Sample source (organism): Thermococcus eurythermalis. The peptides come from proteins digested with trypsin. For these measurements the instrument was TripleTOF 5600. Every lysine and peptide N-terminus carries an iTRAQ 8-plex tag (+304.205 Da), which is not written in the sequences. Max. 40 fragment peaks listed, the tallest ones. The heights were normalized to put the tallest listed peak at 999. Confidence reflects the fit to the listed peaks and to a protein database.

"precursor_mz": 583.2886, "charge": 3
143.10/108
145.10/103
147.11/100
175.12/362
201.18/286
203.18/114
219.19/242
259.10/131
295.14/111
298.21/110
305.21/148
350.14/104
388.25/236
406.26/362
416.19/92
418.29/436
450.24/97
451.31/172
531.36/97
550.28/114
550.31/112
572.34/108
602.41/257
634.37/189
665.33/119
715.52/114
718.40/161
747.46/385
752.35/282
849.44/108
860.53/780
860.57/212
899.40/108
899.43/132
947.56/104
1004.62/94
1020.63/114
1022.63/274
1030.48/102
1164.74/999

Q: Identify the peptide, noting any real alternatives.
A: TPSQMFSDFLDR - 0.99

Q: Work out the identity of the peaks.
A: y1 175.12, b1 406.26, y6 752.35, b4 718.40, tag ion 305.21, y7 899.43, y5 665.33, y4 550.31, b3-H2O 572.34, b5 849.44, y8 1030.48

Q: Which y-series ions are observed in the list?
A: y1, y4, y5, y6, y7 and y8.

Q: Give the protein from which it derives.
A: Flagellar assembly protein FlaJ (TEU_11595, A0A097QWU2), residues 147 to 158.